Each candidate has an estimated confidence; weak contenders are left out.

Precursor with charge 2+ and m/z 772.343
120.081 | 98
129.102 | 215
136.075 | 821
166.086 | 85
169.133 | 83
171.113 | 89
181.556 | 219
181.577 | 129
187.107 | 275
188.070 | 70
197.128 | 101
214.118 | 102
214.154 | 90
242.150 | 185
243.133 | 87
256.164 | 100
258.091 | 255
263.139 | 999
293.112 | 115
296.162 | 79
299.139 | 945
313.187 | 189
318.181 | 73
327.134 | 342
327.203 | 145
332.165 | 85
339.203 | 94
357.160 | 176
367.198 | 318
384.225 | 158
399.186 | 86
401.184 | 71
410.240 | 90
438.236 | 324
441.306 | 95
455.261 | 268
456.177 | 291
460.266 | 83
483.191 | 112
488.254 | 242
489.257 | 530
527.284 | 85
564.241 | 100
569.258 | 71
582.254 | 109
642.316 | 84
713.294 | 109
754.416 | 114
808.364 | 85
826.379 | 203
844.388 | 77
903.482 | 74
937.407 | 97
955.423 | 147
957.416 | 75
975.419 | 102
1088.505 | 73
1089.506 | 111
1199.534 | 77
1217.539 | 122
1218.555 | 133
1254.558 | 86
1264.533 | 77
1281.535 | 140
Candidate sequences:
1) YYELMVDHTEPF: 99%
Elemental formula: C72H98N14O22S
Calculated monoisotopic mass: 1542.6701 Da
Intensity explained: 42%
Bonds covered: 6 of 11
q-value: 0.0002
Organism: Homo sapiens
Precursor neutral mass: 1542.671 Da
Annotation: 263.139 y2; 299.139 a2; 136.075 Imm-Y; 327.134 b2; 456.177 b3; 826.379 y7-H2O; 1281.535 b10; 1217.539 y10; 293.112 int. YE; 975.419 y8; 120.081 Imm-F; 243.133 int. EL; 166.086 y1; 844.388 y7; 1199.534 y10-H2O; 957.416 y8-H2O; 1088.505 y9; 569.258 b4

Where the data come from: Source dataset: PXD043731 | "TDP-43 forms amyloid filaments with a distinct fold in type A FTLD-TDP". The sample material stems from Homo sapiens. Protein digestion was performed with chymotrypsin. MS2 spectra: HCD, acquired on Orbitrap Eclipse.